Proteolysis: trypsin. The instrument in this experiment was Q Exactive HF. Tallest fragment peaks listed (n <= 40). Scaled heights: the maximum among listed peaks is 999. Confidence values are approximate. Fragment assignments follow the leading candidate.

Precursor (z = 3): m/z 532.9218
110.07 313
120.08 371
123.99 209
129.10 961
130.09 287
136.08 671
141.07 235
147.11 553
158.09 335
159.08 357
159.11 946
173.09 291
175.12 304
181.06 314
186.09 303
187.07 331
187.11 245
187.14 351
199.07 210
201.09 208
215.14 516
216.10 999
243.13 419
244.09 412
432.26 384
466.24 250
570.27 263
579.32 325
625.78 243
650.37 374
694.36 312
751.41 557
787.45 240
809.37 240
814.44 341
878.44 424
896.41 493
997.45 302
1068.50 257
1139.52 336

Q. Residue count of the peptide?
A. It contains 14 residues.

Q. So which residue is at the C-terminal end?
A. K (lysine).

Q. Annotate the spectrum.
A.
147.11,y1 +K
432.26,y3 +RE
694.36,y5 +FD
809.37,y6 +D
896.41,y7 +S
997.45,y8 +T
1068.50,y9 +A
1139.52,y10 +A
570.27,y10^2
216.10,b2 +SQ
129.10,y1-H2O
130.09,y1-NH3
625.78,y11-H2O^2
199.07,b2-NH3
120.08,Imm-F

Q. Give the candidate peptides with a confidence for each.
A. SQIEAATSDFDREK
Estimated confidence: very strong

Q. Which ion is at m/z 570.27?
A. The ion at m/z 570.27 is y10^2, corresponding to the last 10 residues (AATSDFDREK), charge 2+.

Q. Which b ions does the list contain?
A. b2.